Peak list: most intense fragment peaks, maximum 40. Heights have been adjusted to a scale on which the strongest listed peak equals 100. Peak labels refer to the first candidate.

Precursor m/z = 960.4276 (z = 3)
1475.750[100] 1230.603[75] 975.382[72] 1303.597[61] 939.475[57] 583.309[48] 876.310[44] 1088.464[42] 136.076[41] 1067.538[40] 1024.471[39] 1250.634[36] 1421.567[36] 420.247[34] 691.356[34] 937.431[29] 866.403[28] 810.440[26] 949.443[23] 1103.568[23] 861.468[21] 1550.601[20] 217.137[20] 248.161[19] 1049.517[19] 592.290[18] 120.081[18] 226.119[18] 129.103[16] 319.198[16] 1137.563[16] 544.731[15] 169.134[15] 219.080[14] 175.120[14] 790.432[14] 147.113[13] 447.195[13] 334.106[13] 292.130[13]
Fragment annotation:
- immonium F, 120.081
- y1-H2O+, 129.103
- immonium Y, 136.076
- y1+, 147.113
- internal-M[+15.9949]A, 219.080
- y2+, 248.161
- internal-YQ, 292.130
- y3+, 319.198
- internal-M[+15.9949]AD, 334.106
- y4+, 420.247
- internal-LM[+15.9949]AD, 447.195
- b9++, 544.731
- y5+, 583.309
- y7+, 810.440
- b7+, 876.310
- y8+, 939.475
- b8+, 975.382
- y9-H2O+, 1049.517
- y9+, 1067.538
- b9+, 1088.464
- y10+, 1230.603
- b12+, 1421.567
- b13+, 1550.601
First choice: FC[+57.0215]C[+57.0215]DHGVVLM[+15.9949]ADEVYQENIYTATK, probability 0.99
Molecular formula: C124H187N31O42S3; Error: -0.1 ppm; Backbone bonds with an ion: 14 of 23; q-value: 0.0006; Protein: Alanine aminotransferase, putative (TB927.1.3950, Q4GYI2); Observed mass: 2878.261 Da; Order not shown by the fragments: F1-V7, M10-D12, N18-I19

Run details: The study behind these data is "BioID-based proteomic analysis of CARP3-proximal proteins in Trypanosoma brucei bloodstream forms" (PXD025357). Material from Trypanosoma brucei was analysed. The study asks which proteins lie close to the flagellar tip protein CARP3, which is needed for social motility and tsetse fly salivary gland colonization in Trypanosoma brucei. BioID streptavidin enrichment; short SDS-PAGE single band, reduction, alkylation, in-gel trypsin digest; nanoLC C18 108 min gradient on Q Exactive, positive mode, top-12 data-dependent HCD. Experimental condition: material: cells; time: bloodstream form. Proteins were digested with trypsin. Instrument | Q Exactive. Peaks come from MaxQuant's processed lists, in which most multiply charged fragments are given as 1+.